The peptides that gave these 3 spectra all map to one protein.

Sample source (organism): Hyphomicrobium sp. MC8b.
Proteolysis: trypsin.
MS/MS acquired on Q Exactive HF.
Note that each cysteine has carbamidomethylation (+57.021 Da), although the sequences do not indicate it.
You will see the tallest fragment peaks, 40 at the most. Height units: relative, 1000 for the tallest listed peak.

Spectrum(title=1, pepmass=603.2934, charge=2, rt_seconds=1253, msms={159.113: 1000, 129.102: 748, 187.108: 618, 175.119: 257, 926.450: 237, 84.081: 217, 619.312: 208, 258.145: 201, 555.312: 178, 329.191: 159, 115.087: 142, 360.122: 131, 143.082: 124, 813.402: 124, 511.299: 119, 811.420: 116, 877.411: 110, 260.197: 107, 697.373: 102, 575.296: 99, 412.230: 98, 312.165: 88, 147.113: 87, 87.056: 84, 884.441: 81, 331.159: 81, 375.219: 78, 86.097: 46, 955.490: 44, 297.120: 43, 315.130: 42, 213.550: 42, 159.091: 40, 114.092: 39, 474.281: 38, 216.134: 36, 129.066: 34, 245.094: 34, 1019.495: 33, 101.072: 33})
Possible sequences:
  SVAAGSNPM(ox)DLK 0.99
Annotated peaks: y_1 at 147.113 | y_2 at 260.197 | y_3 at 375.219 | y_5 at 619.312 | y_8 at 877.411 | y_10 at 1019.495 | b_2 at 187.108 | b_3 at 258.145 | y_1-H2O at 129.102 | y_5-CH4SO at 555.312 | y_10-CH4SO at 955.490 | a_2 at 159.113 | int. AG-CO at 101.072 | int. AA-CO at 115.087 | int. AG at 129.066 | int. AA at 143.082 | int. PM(ox) at 245.094 | int. PM(ox)D at 360.122 | Imm-K-NH3 at 84.081 | Imm-L/I at 86.097 | Imm-N at 87.056

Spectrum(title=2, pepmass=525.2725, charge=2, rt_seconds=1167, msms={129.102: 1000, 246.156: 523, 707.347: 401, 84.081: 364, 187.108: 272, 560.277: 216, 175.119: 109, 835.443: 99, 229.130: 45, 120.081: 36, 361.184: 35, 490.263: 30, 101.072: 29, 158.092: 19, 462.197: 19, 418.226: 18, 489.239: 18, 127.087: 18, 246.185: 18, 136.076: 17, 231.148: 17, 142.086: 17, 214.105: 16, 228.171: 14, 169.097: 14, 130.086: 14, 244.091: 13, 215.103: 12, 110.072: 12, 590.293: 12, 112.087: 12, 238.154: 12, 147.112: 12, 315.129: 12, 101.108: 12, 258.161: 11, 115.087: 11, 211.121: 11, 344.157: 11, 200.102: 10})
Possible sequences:
  DVKFAQDAR 0.99
Annotated peaks: y_1 at 175.119 | y_2 at 246.156 | y_3 at 361.184 | y_4 at 489.239 | y_5 at 560.277 | y_6 at 707.347 | y_7 at 835.443 | y_7^2+ at 418.226 | b_2 at 215.103 | b_4 at 490.263 | y_1-NH3 at 158.092 | y_2-NH3 at 229.130 | y_3-NH3 at 344.157 | a_2 at 187.108 | int. AQ at 200.102 | int. VK at 228.171 | int. QD at 244.091 | int. AQD at 315.129 | int. FAQD at 462.197 | Imm-K-NH3 at 84.081 | Imm-Q at 101.072 | Imm-K at 101.108 | Imm-R-NH3 at 112.087 | Imm-F at 120.081

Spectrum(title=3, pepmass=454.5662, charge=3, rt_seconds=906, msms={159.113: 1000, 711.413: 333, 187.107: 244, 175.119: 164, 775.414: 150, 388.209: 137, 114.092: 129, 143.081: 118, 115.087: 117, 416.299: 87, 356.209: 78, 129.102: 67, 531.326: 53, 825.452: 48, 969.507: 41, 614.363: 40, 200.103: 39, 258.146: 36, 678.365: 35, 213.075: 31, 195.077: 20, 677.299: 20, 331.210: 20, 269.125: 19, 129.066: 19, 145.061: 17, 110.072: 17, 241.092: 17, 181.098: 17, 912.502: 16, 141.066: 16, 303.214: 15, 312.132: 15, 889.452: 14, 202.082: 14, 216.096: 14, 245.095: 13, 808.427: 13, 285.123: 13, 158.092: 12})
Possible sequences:
  SVAAGSNPM(ox)DLKR 0.99
Annotated peaks: y_1 at 175.119 | y_2 at 303.214 | y_3 at 416.299 | y_4 at 531.326 | y_5 at 678.365 | y_6 at 775.414 | y_6^2+ at 388.209 | y_7 at 889.452 | b_2 at 187.107 | b_3 at 258.146 | y_1-NH3 at 158.092 | y_5-CH4SO at 614.363 | y_6-CH4SO at 711.413 | y_6-CH4SO^2+ at 356.209 | y_7-CH4SO at 825.452 | y_9-CH4SO at 969.507 | a_2 at 159.113 | int. AA-CO at 115.087 | int. AG at 129.066 | int. AA at 143.081 | int. GS at 145.061 | int. AAG at 200.103 | int. SN at 202.082 | int. AGS at 216.096 | int. PM(ox) at 245.095

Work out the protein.
Chaperonin GroEL (groEL, N0B5V0, Hyphomicrobium denitrificans).

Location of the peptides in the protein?
DVKFAQDAR (5-13), SVAAGSNPMDLK (106-117), SVAAGSNPMDLKR (106-118).

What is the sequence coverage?
4% coverage, from 22 of 547 residues.